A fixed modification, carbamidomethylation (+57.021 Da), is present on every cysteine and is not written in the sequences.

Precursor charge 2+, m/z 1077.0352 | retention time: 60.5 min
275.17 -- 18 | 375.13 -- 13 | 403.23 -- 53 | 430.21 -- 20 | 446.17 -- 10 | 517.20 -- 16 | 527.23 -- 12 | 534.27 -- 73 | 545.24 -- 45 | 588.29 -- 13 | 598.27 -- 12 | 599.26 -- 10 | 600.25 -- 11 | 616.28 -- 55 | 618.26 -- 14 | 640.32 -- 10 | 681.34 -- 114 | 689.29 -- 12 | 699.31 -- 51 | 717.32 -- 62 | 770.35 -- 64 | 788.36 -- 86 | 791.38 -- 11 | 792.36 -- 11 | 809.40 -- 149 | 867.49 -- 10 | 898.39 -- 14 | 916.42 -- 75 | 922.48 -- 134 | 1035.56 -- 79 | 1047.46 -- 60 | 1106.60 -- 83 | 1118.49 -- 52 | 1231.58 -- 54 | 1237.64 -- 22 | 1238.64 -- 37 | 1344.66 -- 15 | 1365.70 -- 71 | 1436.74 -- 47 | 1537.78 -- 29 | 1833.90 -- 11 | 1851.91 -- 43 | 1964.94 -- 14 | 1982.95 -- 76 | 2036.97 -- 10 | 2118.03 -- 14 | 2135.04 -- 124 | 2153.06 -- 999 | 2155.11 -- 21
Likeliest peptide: VAMQDATAQMALLQFMQAGK - very strong
Calculated mass: 2152.0479 Da
Error: +3.7 ppm
Share of listed intensity explained: 89%
Cleavages seen: 16 of 19
Assigned peaks:
275.17 -- 18 = y3 | 375.13 -- 13 = internal MQD | 403.23 -- 53 = y4 | 430.21 -- 20 = b4 | 446.17 -- 10 = unknown | 517.20 -- 16 = unknown | 527.23 -- 12 = b5-H2O | 534.27 -- 73 = y5 | 545.24 -- 45 = b5 | 588.29 -- 13 = unknown | 598.27 -- 12 = b6-H2O | 599.26 -- 10 = unknown | 600.25 -- 11 = unknown | 616.28 -- 55 = b6 | 618.26 -- 14 = unknown | 640.32 -- 10 = unknown | 681.34 -- 114 = y6 | 689.29 -- 12 = unknown | 699.31 -- 51 = b7-H2O | 717.32 -- 62 = b7 | 770.35 -- 64 = b8-H2O | 788.36 -- 86 = b8 | 791.38 -- 11 = unknown | 792.36 -- 11 = y7-NH3 | 809.40 -- 149 = y7 | 867.49 -- 10 = unknown | 898.39 -- 14 = unknown | 916.42 -- 75 = b9 | 922.48 -- 134 = y8 | 1035.56 -- 79 = y9 | 1047.46 -- 60 = b10 | 1106.60 -- 83 = y10 | 1118.49 -- 52 = b11 | 1231.58 -- 54 = b12 | 1237.64 -- 22 = y11 | 1238.64 -- 37 = unknown | 1344.66 -- 15 = b13 | 1365.70 -- 71 = y12 | 1436.74 -- 47 = y13 | 1537.78 -- 29 = y14 | 1833.90 -- 11 = y17-H2O | 1851.91 -- 43 = y17 | 1964.94 -- 14 = y18-H2O | 1982.95 -- 76 = y18 | 2036.97 -- 10 = y19-NH3 | 2118.03 -- 14 = unknown | 2135.04 -- 124 = unknown | 2153.06 -- 999 = p | 2155.11 -- 21 = unknown

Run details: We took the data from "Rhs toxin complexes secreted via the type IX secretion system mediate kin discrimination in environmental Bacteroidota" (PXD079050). In terms of species, the sample is from Chryseobacterium nematophagum. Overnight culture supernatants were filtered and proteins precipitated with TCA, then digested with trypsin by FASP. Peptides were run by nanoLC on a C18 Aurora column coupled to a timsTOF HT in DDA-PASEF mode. Sample details: material: culture supernatant (secreted proteins); genotype: wild type; time: overnight culture; extract: TCA precipitation. Digestion: trypsin. The peptides were measured on timsTOF HT.